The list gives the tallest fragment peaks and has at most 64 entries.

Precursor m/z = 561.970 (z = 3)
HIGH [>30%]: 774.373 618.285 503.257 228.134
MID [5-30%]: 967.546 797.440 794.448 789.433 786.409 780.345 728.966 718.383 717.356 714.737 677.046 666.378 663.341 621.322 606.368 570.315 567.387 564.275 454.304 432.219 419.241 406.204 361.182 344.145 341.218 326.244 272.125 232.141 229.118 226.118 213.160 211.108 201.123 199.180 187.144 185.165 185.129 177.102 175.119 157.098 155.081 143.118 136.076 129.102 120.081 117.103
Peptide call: VQLILDDLGVDAAEGR
Chance of being right: 99%
Formula: C72H122N20O26
Calculated monoisotopic mass: 1682.8839 Da
Protein match: Voltage-gated potassium channel regulatory subunit KCNF1 (Kcnf1, Q7TSH7)
Protein's organism: Mus musculus
Neutral mass: 1682.888 Da
Identified fragments: GV-CO internal 129.102, GV internal 157.098, y1 175.119, LD-CO internal 201.123, b2-NH3 211.108, b2 228.134, LD internal 229.118, y2 232.141, GVD internal 272.125, b3 341.218, LDD internal 344.145, y3 361.182, y4 432.219, b4 454.304, y5 503.257, b5 567.387, y6 618.285, y13-H2O^2+ 663.341, y7 717.356, y8 774.373, b7 797.440, b9 967.546

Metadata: Sample organism: Mus musculus. The proteins were cleaved with trypsin. Which instrument? Q Exactive.